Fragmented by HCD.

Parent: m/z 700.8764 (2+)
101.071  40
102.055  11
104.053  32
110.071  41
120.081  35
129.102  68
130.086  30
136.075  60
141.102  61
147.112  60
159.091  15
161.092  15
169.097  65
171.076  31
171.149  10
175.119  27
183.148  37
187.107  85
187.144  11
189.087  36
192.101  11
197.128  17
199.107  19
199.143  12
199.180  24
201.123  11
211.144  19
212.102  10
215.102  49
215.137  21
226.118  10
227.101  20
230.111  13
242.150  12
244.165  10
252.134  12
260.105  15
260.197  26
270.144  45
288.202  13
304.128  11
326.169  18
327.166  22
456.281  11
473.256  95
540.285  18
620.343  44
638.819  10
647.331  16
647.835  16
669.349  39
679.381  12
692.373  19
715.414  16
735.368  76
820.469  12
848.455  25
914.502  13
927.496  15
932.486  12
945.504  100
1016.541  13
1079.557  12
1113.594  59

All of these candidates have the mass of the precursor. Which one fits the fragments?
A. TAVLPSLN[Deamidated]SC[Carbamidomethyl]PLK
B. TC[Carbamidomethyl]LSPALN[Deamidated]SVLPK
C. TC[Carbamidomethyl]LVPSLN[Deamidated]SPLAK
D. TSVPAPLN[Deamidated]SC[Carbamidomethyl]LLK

Option D.

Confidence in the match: very strong
Fragment matches: {"y8": 945.504, "y8++": 473.256, "y6": 735.368, "y1-H2O": 129.102, "y1": 147.112, "y10": 1113.594, "b3-H2O": 270.144, "y5": 620.343, "b2": 189.087, "b2-H2O": 171.076, "y1-NH3": 130.086, "y2": 260.197, "y7": 848.455, "int. PLN[Deamidated]": 326.169, "a2": 161.092, "y8-H2O": 927.496, "y9": 1016.541}